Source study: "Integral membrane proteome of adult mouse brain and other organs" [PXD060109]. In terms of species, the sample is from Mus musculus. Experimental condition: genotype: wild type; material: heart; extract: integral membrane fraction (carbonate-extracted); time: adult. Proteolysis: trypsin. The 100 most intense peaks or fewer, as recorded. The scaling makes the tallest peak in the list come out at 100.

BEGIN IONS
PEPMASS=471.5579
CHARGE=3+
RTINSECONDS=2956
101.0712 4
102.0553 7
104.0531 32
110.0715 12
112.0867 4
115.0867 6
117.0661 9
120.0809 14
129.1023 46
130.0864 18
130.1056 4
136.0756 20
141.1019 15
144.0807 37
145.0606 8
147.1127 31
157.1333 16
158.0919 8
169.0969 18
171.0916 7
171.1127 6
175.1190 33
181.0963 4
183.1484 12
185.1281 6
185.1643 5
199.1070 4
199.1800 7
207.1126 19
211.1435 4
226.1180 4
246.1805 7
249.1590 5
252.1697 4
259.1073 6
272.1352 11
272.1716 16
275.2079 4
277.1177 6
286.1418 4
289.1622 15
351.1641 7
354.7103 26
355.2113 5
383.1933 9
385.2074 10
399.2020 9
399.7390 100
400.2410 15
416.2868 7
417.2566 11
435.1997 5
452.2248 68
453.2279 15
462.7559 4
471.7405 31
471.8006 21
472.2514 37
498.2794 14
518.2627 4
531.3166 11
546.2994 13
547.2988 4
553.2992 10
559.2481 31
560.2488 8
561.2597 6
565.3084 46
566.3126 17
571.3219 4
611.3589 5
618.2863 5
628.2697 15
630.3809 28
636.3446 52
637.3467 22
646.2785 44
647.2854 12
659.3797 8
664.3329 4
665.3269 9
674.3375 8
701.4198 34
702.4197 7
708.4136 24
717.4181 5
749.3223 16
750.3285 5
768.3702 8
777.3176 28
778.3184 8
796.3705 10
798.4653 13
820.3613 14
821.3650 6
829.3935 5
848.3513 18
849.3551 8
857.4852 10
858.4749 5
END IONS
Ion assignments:
175.1190,y1 +R
289.1622,y2 +N
452.2248,y3 +Y
565.3084,y4 +L
636.3446,y5 +A
559.2481,b5
646.2785,b6 +S
777.3176,b7 +M
848.3513,b8 +A
158.0919,y1-NH3
272.1352,y2-NH3
435.1997,y3-NH3
547.2988,y4-H2O
628.2697,b6-H2O
618.2863,a6
749.3223,a7
820.3613,a8
102.0553,imm. E
104.0531,imm. M
112.0867,imm. R-NH3
136.0756,imm. Y
453.2279,y3 iso1
560.2488,b5 iso1
566.3126,y4 iso1
637.3467,y5 iso1
647.2854,b6 iso1
750.3285,a7 iso1
778.3184,b7 iso1
821.3650,a8 iso1
849.3551,b8 iso1
Likeliest peptide: TREGDSMALYNR, 99%
PTMs: none
Elemental formula: C57H93N19O21S
Calculated mass: 1411.6514 Da
Error: +0.3 ppm
Intensity explained: 39%
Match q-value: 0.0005
Precursor neutral mass: 1411.652 Da